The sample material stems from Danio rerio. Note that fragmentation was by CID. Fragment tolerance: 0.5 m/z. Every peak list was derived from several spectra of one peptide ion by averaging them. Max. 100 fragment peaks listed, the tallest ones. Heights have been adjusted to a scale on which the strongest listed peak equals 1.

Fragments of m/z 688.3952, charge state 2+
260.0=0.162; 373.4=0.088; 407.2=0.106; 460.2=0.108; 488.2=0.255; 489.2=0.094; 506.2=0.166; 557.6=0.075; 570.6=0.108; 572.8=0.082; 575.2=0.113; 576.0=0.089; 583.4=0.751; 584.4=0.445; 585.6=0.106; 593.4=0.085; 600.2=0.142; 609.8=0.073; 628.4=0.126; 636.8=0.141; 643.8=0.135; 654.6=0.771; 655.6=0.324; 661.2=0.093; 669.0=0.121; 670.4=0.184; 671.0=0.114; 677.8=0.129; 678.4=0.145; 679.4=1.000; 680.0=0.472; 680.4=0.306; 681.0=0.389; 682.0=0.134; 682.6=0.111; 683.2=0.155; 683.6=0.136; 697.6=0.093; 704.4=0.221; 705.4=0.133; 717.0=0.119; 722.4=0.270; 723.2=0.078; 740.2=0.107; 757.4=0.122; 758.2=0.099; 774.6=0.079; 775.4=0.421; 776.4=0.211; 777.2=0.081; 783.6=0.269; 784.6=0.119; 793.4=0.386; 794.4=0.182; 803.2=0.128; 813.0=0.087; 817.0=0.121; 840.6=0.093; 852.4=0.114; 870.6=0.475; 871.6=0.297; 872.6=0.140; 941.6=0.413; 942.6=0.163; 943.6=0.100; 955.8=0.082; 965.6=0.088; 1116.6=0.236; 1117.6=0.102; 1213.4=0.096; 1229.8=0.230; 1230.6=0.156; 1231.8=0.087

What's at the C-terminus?
Lysine [K].

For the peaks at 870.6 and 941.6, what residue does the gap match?
The step is 71.0; alanine (A) has residue mass 71.0 and matches it.

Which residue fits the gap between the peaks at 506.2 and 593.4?
Gap 87.2: serine (S), residue mass 87.0.

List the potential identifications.
GTYLASEAPLLLK (very high, 99%)

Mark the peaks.
373.4: y3, 407.2: a4, 488.2: b5-H2O, 489.2: b5-H2O isotope, 506.2: b5, 583.4: y5, 593.4: b6, 609.8: y11^2, 654.6: y6, 655.6: y6 isotope, 679.4: parent-H2O^2, 704.4: b7-H2O, 705.4: b7-H2O isotope, 722.4: b7, 775.4: b8-H2O, 776.4: b8-H2O isotope, 783.6: y7, 784.6: y7 isotope, 793.4: b8, 794.4: b8 isotope, 870.6: y8, 871.6: y8 isotope, 941.6: y9, 942.6: y9 isotope, 1116.6: b11, 1117.6: b11 isotope, 1229.8: b12

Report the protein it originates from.
Large ribosomal subunit protein uL24m (mrpl24, Q6DH02), residues 106 to 118.

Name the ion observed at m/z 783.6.
At m/z 783.6 the ion is y7, which denotes the last 7 residues (EAPLLLK), charge 1+.